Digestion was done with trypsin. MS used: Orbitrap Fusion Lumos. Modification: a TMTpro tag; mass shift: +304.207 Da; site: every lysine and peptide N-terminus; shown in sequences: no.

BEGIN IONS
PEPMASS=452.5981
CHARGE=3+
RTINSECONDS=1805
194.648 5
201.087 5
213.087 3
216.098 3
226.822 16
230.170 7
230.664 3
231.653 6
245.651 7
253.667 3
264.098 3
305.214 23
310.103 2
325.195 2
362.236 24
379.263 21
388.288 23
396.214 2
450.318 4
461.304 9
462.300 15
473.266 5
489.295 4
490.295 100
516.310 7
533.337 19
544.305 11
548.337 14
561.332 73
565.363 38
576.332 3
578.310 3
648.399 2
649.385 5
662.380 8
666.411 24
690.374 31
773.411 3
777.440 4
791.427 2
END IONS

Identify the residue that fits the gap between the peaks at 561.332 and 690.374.
The difference is 129.042, which corresponds to glutamate (E), residue mass 129.043.

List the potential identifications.
GQAETNK - 99%

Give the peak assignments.
201.09 is internal-AE; 216.10 is internal-TN; 305.21 is whole tag; 325.20 is y3-17^2; 362.24 is b1; 462.30 is a2; 473.27 is b2-17; 490.30 is b2; 533.34 is a3; 544.31 is b3-17; 548.34 is y2-17; 561.33 is b3; 565.36 is y2; 648.40 is y3-18; 649.39 is y3-17; 662.38 is a4; 666.41 is y3; 690.37 is b4; 773.41 is b5-18; 777.44 is y4-18; 791.43 is b5

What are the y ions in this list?
y2 and y3.